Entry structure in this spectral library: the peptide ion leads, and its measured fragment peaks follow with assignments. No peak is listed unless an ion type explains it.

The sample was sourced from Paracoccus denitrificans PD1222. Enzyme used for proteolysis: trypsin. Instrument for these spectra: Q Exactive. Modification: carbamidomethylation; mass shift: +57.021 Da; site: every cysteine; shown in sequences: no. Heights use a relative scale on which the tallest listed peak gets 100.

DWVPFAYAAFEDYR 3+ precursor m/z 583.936
- mz 136.076 intensity 100 immonium Y
- mz 338.183 intensity 87 y2
- mz 302.115 intensity 65 b2
- mz 274.119 intensity 57 a2
- mz 316.167 intensity 46 int(PFA)
- mz 800.361 intensity 39 y6
- mz 729.320 intensity 38 y5
- mz 245.129 intensity 34 int(PF)
- mz 175.120 intensity 30 y1
- mz 217.134 intensity 28 int(PF-CO)
- mz 1105.488 intensity 23 y9
- mz 871.400 intensity 23 y7
- mz 582.252 intensity 21 y4
- mz 479.229 intensity 10 int(PFAY)
- mz 207.113 intensity 10 int(AY-CO)
- mz 284.103 intensity 10 b2-H2O
- mz 453.208 intensity 10 y3
- mz 1034.471 intensity 8 y8
- mz 716.333 intensity 8 b6
- mz 621.306 intensity 8 int(PFAYAA)
- mz 1252.563 intensity 7 y10
- mz 235.108 intensity 6 int(AY)
Est. probability: 0.99